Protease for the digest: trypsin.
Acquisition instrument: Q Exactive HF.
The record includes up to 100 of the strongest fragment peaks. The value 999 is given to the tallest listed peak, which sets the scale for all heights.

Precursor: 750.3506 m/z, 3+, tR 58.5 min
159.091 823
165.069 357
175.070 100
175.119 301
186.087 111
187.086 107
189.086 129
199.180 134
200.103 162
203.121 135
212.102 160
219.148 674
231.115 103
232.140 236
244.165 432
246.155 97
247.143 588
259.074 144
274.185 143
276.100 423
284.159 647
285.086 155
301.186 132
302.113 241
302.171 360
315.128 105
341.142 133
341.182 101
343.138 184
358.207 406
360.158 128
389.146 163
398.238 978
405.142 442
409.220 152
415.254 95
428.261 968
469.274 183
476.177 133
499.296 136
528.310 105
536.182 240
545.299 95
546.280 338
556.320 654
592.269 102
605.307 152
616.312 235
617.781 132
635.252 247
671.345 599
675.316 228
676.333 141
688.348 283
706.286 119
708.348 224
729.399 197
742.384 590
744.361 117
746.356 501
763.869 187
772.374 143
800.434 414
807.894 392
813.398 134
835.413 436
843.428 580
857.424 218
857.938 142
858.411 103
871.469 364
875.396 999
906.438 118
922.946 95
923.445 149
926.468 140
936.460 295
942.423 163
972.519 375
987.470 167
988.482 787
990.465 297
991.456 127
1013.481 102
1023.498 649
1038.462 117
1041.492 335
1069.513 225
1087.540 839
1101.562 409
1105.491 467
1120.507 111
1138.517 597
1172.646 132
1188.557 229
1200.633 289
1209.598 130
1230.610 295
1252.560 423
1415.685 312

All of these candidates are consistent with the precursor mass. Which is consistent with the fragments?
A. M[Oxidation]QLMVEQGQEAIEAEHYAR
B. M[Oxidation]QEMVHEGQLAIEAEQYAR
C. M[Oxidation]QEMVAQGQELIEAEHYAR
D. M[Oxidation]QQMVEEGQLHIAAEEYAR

C
Totals of matched b and y ions: 11 for A, 11 for B, 22 for C and 7 for D.

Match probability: 99%
Fragment annotation: y1 (175.119) | y2 (246.155) | y3 (409.220) | y4 (546.280) | y5 (675.316) | y6 (746.356) | y7 (875.396) | y8 (988.482) | y9 (1101.562) | y10 (1230.610) | y12 (1415.685) | y12 2+ (708.348) | y13 2+ (772.374) | y14 2+ (807.894) | y15 2+ (857.424) | y16 2+ (922.946) | y17 2+ (987.470) | b2 (276.100) | b3 (405.142) | b4 (536.182) | b5 (635.252) | b6 (706.286) | y13-NH3 2+ (763.869) | b2-CH4SO (212.102) | b2-NH3 (259.074) | b3-CH4SO (341.142) | int. GQE (315.128) | int. EMV (360.158) | int. QEM (389.146) | y16 2+ isotope (923.445)
Further peaks fit a co-eluting peptide: VFFDM[Oxidation]TADGAPVGR (2+, m/z 749.85): y2 (232.140) | b2 (247.143) | y4 (428.261) | y5 (499.296) | y6 (556.320) | y7 (671.345) | y8 (742.384) | y9 (843.428) | y10 (990.465) | y11 (1105.491) | y12 (1252.560)